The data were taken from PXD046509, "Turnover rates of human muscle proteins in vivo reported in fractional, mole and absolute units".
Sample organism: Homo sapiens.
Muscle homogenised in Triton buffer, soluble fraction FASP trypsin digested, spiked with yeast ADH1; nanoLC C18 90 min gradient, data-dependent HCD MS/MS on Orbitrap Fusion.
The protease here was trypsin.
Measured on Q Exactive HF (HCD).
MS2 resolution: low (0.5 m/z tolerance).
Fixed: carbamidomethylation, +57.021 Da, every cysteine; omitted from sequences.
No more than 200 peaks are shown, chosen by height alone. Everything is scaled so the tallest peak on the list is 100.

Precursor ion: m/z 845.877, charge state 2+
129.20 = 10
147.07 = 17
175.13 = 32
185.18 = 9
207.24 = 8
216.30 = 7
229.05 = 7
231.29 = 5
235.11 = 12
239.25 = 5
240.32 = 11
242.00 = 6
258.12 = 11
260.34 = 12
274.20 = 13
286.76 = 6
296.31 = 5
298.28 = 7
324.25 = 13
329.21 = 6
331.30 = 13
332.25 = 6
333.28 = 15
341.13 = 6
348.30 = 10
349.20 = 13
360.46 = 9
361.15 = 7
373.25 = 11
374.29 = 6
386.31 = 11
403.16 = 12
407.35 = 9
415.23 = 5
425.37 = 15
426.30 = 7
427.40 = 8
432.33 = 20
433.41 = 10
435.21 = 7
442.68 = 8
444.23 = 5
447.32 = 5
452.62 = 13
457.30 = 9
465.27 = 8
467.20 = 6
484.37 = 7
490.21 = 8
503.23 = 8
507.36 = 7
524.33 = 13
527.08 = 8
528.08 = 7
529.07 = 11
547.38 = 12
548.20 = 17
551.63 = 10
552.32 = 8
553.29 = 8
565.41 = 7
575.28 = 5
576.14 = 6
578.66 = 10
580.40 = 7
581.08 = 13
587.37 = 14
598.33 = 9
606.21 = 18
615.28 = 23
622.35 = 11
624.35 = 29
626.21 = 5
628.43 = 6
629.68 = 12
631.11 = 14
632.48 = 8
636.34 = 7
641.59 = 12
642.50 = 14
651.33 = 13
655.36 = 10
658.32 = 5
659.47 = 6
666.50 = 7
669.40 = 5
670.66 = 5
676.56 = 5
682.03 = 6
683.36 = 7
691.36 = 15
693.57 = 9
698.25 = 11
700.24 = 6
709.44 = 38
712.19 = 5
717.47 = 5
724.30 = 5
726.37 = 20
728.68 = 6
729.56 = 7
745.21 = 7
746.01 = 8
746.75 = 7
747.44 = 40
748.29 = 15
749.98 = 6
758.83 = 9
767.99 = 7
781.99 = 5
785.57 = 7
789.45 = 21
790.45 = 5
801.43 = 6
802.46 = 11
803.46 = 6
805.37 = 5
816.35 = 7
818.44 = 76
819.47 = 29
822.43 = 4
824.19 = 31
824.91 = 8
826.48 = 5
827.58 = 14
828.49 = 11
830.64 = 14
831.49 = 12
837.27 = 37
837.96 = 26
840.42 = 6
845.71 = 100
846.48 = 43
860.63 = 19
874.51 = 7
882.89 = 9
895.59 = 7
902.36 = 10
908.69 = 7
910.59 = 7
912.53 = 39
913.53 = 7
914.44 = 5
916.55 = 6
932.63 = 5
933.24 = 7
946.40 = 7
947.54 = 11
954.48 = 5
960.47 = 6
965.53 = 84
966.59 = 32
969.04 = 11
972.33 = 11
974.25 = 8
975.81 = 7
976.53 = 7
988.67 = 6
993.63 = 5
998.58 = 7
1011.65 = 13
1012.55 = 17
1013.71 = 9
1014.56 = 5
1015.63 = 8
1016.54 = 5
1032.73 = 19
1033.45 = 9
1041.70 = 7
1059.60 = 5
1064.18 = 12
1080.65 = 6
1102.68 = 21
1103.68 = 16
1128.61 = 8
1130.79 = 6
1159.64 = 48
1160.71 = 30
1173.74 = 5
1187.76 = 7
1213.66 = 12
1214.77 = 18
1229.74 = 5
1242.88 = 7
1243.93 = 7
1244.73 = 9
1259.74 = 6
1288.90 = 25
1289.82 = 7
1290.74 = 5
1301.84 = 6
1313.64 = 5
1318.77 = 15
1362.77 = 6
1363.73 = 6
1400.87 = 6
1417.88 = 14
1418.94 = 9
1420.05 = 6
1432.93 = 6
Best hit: (carb)-MVEEGHFAAEDVASR (likely)
Neutral mass: 1689.739 Da
Ion assignments:
mz,ion
333.28,y3
432.33,y4
547.38,y5
747.44,y7
818.44,y8
965.53,y9
1102.68,y10
1159.64,y11
709.44,y13(2+)
274.20,b2
403.16,b3
726.37,b6
415.23,y4-NH3
658.32,y6-H2O
659.47,y6-NH3
801.43,y8-NH3
947.54,y9-H2O
147.07,a1
175.13,b1 or y1
837.27,prec-H2O(2+)
748.29,y7 13C
819.47,y8 13C
966.59,y9 13C
1103.68,y10 13C
1160.71,y11 13C